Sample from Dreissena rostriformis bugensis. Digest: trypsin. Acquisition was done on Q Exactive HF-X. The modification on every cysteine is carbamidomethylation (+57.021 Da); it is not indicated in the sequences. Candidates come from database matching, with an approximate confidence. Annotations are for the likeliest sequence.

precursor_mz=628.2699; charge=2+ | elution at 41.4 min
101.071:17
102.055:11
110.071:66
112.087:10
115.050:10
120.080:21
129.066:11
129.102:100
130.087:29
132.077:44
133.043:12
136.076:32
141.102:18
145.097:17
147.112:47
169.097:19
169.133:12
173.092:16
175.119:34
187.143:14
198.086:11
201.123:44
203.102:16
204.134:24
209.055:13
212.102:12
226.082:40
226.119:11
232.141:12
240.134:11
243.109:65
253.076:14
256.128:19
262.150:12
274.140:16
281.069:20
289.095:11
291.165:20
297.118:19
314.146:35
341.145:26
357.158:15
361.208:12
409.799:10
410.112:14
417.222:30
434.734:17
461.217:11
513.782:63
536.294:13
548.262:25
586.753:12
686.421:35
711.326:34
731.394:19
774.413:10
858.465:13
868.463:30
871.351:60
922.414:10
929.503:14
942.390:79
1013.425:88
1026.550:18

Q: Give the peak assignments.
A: 175.119 [y1], 232.141 [y2], 417.222 [y4], 548.262 [y5], 711.326 [y6], 871.351 [y7], 942.390 [y8], 1013.425 [y9], 243.109 [b2], 314.146 [b3], 226.082 [b2-NH3], 297.118 [b3-NH3], 101.071 [imm. Q], 112.087 [imm. R-NH3], 133.043 [imm. C(cam)], 136.076 [imm. Y]

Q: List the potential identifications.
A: NQAACYMGQGR
Confidence in the match: firm

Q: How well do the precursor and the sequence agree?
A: A theoretical m/z of 628.2690 puts the error at +1.5 ppm.